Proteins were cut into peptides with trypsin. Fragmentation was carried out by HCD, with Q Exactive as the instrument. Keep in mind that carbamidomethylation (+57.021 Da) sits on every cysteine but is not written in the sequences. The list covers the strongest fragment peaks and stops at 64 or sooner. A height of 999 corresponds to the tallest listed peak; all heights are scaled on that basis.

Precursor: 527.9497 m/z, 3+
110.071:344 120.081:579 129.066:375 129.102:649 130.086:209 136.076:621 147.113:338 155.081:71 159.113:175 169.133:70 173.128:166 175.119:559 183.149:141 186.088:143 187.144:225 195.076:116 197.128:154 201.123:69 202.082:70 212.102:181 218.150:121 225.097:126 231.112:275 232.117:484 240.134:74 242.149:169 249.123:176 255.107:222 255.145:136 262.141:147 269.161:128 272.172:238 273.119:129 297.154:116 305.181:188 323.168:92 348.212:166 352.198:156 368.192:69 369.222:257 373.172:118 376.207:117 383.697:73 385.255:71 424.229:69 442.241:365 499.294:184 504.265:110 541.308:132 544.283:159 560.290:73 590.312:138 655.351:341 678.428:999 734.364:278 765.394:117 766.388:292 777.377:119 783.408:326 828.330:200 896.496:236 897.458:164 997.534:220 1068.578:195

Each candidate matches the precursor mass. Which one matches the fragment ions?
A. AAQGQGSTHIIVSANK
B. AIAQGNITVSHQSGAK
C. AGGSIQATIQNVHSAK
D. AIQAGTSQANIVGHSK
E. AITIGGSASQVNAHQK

Best fit: C
The b and y ion matches total 1 for A, 2 for B, 13 for C, 1 for D and 1 for E.

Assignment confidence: very strong, 99%
Ion assignments:
147.113	y1
218.150	y2
305.181	y3
442.241	y4
541.308	y5
655.351	y6
783.408	y7
896.496	y8
997.534	y9
1068.578	y10
129.066	b2
186.088	b3
273.119	b4
129.102	y1-18
130.086	y1-17
201.123	y2-17
424.229	y4-18
765.394	y7-18
766.388	y7-17
383.697	y7-17^2+
590.312	y11-17^2+
255.107	b4-18
368.192	b5-18
202.082	int GGS
110.071	imm. H